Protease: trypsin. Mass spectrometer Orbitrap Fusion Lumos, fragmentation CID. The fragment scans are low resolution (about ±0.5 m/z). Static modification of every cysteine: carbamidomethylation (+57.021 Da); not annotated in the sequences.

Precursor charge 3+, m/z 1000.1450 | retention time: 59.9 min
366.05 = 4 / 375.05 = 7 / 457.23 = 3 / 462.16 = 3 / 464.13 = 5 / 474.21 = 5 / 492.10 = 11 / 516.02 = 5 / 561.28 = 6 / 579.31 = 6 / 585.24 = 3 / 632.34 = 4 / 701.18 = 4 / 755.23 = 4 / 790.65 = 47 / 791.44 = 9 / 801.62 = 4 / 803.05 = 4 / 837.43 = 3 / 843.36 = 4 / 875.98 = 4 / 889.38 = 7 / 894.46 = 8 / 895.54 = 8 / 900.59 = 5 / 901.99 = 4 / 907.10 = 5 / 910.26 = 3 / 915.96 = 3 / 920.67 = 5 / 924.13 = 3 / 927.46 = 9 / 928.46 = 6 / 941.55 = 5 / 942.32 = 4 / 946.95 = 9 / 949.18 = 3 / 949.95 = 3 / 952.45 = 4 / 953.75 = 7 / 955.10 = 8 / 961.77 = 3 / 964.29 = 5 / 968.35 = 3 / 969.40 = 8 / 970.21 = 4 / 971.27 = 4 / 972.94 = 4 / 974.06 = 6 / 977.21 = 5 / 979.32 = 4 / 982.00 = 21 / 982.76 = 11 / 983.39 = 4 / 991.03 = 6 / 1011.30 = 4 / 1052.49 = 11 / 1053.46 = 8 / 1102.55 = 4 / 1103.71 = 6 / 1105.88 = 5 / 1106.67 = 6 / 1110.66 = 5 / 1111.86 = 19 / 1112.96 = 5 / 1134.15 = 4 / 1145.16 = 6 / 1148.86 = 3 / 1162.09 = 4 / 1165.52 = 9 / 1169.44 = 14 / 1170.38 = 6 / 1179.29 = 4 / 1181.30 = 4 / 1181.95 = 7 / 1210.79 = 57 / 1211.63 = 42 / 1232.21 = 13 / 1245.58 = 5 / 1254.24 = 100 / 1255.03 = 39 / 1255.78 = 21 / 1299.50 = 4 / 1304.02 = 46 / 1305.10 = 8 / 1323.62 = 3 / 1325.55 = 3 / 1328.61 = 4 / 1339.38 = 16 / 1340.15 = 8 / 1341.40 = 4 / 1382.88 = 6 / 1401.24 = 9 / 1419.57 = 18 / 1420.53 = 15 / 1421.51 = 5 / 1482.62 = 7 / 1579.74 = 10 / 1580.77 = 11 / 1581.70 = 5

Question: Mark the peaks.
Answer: b4-H2O+ at 375.05, b5+ at 492.10, b6+ at 579.31, y14++ at 790.65, y8+ at 889.38, y9+ at 1052.49, y9+ M+1 at 1053.46, y20++ at 1111.86, y21++ at 1162.09, y10+ at 1165.52, y22++ at 1210.79, y23++ at 1254.24, y24++ at 1304.02, y11+ at 1328.61, y25++ at 1339.38, b14+ at 1419.57, b14+ M+1 at 1420.53, y13+ at 1482.62, y14+ at 1579.74, y14+ M+1 at 1580.77

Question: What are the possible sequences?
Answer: M[Oxidation]SSAVSPTPDITSEPPGYIYSSNFHAVK
Confidence in the match: 0.99

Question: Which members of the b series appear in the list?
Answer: b5, b6 and b14.